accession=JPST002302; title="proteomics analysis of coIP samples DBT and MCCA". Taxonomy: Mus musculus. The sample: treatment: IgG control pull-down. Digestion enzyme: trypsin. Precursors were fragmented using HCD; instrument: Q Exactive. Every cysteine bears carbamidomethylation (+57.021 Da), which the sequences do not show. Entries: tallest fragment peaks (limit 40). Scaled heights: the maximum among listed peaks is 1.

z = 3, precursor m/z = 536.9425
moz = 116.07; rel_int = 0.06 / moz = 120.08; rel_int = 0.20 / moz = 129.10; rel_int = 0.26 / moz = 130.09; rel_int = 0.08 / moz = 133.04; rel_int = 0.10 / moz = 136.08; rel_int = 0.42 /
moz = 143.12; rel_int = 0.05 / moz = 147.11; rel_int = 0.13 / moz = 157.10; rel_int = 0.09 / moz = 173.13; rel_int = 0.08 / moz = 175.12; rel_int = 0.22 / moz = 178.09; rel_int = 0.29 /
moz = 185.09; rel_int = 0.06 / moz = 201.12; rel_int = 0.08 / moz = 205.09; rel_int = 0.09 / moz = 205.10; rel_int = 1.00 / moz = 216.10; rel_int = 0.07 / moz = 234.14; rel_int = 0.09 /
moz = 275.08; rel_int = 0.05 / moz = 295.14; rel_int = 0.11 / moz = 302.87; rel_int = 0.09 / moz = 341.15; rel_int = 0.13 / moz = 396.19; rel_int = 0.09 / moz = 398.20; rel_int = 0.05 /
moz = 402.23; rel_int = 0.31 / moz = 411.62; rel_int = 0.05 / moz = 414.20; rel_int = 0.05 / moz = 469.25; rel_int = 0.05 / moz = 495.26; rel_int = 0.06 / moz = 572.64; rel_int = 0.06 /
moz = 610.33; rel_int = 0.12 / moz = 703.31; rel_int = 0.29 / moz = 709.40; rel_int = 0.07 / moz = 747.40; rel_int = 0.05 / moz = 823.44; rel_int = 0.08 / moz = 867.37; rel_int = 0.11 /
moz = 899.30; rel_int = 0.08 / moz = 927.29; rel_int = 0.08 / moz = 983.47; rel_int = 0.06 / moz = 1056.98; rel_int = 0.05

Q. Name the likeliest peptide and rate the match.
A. PSQTVICNVAHPASK
Certainty: confident

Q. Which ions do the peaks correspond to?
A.
* 129.10 = y1-H2O
* 130.09 = y1-NH3
* 133.04 = imm. C(cam)
* 147.11 = y1
* 157.10 = a2
* 185.09 = b2
* 234.14 = y2
* 295.14 = b3-H2O
* 396.19 = b4-H2O
* 402.23 = y4
* 414.20 = b4
* 495.26 = b5-H2O
* 610.33 = y6
* 709.40 = y7
* 823.44 = y8
* 983.47 = y9